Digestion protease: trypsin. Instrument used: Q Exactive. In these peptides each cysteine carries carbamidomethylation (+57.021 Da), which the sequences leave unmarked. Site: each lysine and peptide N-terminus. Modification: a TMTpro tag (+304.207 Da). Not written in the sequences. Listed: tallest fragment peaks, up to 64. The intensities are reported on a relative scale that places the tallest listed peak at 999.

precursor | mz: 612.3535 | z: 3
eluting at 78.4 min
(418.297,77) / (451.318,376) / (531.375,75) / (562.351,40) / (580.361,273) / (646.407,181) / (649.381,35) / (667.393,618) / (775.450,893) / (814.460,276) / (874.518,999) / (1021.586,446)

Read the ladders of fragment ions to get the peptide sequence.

A neutral mass of 1834.039 Da follows from the precursor at m/z 612.3535 with charge 3+.

The y-ion series, read from the C-terminus, with a start of 19.018 (water plus a proton):
y1 451.318: +432.300 = K(+304.21)
y2 580.361: +129.043 = E
y3 667.393: +87.032 = S
y4 814.460: +147.067 = F
MH+ minus the last y ion: 1020.59 = residues not identified by this step

b ladder as read from the N-terminus, with a proton (1.007) as the base:
b1 418.297: +417.290 = L/I with the terminal +304.21
b3 646.407: +228.110 = a gap consistent with D + L/I, or E + V, or M + P
b4 775.450: +129.043 = E
b5 874.518: +99.068 = V
b6 1021.586: +147.068 = F

Together the steps give L<228.110>EVFFSEK, with each open stretch written as its mass. Any L could be I.

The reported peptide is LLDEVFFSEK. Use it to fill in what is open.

The gap of 228.110 is LD, calculated 228.111.
Whole peptide: calculated 1834.037 Da, measured 1834.039.

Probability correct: 99%
Assignments:
ion	m/z
b1	418.297
y1	451.318
y2-H2O	562.351
y2	580.361
b3	646.407
y3-H2O	649.381
y3	667.393
b4	775.450
y4	814.460
b5	874.518
b6	1021.586